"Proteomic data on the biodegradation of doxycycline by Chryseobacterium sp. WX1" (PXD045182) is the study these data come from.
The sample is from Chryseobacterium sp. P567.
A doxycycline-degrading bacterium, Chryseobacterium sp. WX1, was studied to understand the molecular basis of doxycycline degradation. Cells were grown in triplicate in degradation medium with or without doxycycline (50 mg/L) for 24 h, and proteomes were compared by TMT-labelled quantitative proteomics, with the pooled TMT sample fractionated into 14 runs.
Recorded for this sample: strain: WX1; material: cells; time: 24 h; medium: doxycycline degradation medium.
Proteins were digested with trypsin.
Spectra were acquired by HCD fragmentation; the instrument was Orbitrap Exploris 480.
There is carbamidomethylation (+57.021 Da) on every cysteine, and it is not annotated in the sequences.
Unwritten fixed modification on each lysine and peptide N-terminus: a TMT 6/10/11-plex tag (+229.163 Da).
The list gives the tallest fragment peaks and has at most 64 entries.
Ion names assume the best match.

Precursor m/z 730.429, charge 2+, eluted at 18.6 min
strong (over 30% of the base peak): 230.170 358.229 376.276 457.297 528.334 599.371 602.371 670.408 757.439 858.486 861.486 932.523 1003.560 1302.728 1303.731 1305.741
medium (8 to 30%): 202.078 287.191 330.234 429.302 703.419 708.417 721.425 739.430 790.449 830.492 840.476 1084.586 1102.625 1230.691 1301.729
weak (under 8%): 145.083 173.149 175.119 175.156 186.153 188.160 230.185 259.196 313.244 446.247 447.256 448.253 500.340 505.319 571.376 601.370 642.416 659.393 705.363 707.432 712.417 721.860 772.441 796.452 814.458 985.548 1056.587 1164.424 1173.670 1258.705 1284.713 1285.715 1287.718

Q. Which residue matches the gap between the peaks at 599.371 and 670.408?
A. Taking the difference yields 71.037, in agreement with alanine (A), residue mass 71.037.

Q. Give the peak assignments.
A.
- 230.170: tag ion
- 259.196: a1
- 287.191: b1
- 330.234: a2
- 358.229: b2
- 376.276: y1
- 429.302: a3
- 457.297: b3
- 500.340: a4
- 505.319: y2
- 528.334: b4
- 571.376: a5
- 599.371: b5
- 602.371: y3
- 642.416: a6
- 670.408: b6
- 703.419: y4
- 721.425: precursor-H2O 2+
- 739.430: b7-H2O
- 757.439: b7
- 772.441: y5-H2O
- 790.449: y5
- 830.492: a8
- 840.476: b8-H2O
- 858.486: b8
- 861.486: y6
- 932.523: y7
- 985.548: y8-H2O
- 1003.560: y8
- 1056.587: a10
- 1084.586: b10
- 1102.625: y9
- 1173.670: y10

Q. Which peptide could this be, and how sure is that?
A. GAVAAASTPEK, probability 99%

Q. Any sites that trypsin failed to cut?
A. Missed cleavages: none.

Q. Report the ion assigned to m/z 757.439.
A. m/z 757.439 is labelled b7, which refers to the first 7 residues (GAVAAAS), charge 1+.

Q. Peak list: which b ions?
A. b1, b2, b3, b4, b5, b6, b7, b8 and b10.

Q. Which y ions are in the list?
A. y1, y2, y3, y4, y5, y6, y7, y8, y9 and y10.